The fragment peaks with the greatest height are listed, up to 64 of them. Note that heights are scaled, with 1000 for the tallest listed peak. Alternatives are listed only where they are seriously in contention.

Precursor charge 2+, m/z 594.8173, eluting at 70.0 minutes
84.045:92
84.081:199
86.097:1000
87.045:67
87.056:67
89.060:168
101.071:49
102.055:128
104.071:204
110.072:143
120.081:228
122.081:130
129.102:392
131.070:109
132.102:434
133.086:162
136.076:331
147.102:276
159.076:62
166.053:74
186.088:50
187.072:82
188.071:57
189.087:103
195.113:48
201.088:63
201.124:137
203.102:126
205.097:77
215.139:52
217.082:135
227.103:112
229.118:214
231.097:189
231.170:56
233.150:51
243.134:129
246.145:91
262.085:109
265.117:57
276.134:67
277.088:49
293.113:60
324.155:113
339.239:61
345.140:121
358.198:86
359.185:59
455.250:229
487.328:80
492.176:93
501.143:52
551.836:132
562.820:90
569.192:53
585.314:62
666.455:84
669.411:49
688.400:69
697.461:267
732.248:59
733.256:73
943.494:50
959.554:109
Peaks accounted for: 84.05: Imm-E-H2O | 84.08: Imm-K-NH3 | 86.10: Imm-L/I | 87.06: Imm-N | 102.06: Imm-E | 132.10: y1 | 203.10: a2 | 229.12: y2-NH3 | 231.10: b2 | 246.15: y2 | 339.24: int PIK | 345.14: b3 | 487.33: y4 | 492.18: b4 | 562.82: p-CH4SO++ | 697.46: y6 | 943.49: b8
Candidate sequences:
- TENM[+15.9949]PIKINL [0.99]
PTMs: oxidation on M4
Precursor mass error: -1.6 ppm
Bond coverage: 6 of 9
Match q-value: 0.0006
From protein: Eukaryotic translation initiation factor 2 subunit 1 (EIF2S1, P05198)
Position in protein: 220-229
Protein's organism: Homo sapiens

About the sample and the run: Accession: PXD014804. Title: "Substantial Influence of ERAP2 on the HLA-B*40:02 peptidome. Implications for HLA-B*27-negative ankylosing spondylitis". The sample is from Homo sapiens. Recorded for this sample: strain: HMy2.C1R transfected with HLA-B*40:02; material: B lymphoblastoid cells; extract: HLA class I-bound peptides (W6/32 immunoaffinity, acid elution). No protease was added before measurement. Instrument and fragmentation method: Q Exactive, HCD.